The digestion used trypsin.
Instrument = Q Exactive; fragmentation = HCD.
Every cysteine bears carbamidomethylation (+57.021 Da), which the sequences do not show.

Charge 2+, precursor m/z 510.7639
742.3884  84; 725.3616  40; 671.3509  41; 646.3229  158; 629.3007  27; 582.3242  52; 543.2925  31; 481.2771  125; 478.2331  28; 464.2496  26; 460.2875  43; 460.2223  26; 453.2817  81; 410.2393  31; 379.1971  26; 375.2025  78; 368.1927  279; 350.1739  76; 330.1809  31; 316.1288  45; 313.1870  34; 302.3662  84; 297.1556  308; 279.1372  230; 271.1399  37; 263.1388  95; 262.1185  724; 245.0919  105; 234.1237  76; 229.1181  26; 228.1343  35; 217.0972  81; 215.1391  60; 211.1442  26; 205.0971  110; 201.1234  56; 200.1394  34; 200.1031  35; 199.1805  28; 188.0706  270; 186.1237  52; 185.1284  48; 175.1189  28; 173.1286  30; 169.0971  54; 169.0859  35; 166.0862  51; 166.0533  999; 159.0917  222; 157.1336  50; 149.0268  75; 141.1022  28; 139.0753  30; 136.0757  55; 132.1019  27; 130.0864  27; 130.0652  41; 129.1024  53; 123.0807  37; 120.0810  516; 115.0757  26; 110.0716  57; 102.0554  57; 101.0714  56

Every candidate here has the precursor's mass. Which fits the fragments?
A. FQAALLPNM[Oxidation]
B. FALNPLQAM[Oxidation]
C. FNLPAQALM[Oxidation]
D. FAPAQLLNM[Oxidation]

Selected: C, FNLPAQALM[Oxidation].

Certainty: high
Peaks accounted for: 101.0714 [imm. Q], 102.0554 [y1-CH4SO], 120.0810 [imm. F], 141.1022 [internal PA-CO], 157.1336 [internal AL-CO], 166.0533 [y1], 169.0971 [internal PA], 185.1284 [internal AL], 200.1031 [internal AQ], 200.1394 [internal NL-CO], 211.1442 [internal LP], 215.1391 [y2-CH4SO], 228.1343 [internal NL], 234.1237 [a2], 245.0919 [b2-NH3], 262.1185 [b2], 271.1399 [internal AQA], 279.1372 [y2], 297.1556 [internal PAQ], 313.1870 [internal QAL], 350.1739 [y3], 368.1927 [internal PAQA], 375.2025 [b3], 410.2393 [internal LPAQ], 460.2223 [y4-H2O], 478.2331 [y4], 481.2771 [internal PAQAL], 543.2925 [b5], 582.3242 [y6-CH4SO], 629.3007 [y6-NH3], 646.3229 [y6], 671.3509 [b6], 725.3616 [b7-NH3], 742.3884 [b7]